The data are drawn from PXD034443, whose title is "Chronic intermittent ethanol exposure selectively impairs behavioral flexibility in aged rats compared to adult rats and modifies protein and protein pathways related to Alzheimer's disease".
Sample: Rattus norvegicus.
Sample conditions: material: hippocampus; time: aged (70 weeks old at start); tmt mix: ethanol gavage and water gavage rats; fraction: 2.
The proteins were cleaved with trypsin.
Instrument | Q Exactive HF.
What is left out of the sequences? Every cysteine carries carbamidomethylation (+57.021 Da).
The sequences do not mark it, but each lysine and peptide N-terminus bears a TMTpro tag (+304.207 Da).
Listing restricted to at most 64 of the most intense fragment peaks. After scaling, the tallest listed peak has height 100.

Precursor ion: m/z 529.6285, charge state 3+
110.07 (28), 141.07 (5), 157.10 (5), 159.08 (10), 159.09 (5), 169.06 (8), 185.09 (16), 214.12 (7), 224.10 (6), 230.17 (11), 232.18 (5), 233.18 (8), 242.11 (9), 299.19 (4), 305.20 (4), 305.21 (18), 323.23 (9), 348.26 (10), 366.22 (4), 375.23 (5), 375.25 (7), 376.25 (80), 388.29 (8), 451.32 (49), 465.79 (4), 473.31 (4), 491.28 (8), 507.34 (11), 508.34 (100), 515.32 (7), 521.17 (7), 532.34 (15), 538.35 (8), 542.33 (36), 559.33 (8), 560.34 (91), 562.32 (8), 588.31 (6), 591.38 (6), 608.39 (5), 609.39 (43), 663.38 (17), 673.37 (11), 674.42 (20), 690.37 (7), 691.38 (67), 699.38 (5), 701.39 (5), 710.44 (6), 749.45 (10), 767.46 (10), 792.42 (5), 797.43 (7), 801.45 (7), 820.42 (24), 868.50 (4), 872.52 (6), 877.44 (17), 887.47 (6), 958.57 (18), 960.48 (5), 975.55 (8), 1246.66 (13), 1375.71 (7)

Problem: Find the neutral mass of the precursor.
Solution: 1585.864 Da [(m/z − 1.00728) × 3].

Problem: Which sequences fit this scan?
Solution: APSMEGTTGK, probability 0.99

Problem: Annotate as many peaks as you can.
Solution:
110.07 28 unknown
141.07 5 internal GT-H2O
157.10 5 internal PS-CO
159.08 10 internal GT
159.09 5 unknown
169.06 8 unknown
185.09 16 internal PS
214.12 7 unknown
224.10 6 unknown
230.17 11 unknown
232.18 5 unknown
233.18 8 unknown
242.11 9 unknown
299.19 4 unknown
305.20 4 y3^2
305.21 18 tag ion
323.23 9 unknown
348.26 10 a1
366.22 4 unknown
375.23 5 y5-H2O^2
375.25 7 unknown
376.25 80 b1
388.29 8 unknown
451.32 49 y1
465.79 4 unknown
473.31 4 b2
491.28 8 unknown
507.34 11 unknown
508.34 100 y2
515.32 7 unknown
521.17 7 unknown
532.34 15 a3
538.35 8 unknown
542.33 36 b3-H2O
559.33 8 unknown
560.34 91 b3
562.32 8 unknown
588.31 6 unknown
591.38 6 y3-H2O
608.39 5 unknown
609.39 43 y3
663.38 17 a4
673.37 11 b4-H2O
674.42 20 unknown
690.37 7 unknown
691.38 67 b4
699.38 5 unknown
701.39 5 unknown
710.44 6 y4
749.45 10 y5-H2O
767.46 10 y5
792.42 5 a5
797.43 7 unknown
801.45 7 unknown
820.42 24 b5
868.50 4 unknown
872.52 6 unknown
877.44 17 b6
887.47 6 unknown
958.57 18 unknown
960.48 5 b7-H2O
975.55 8 unknown
1246.66 13 unknown
1375.71 7 unknown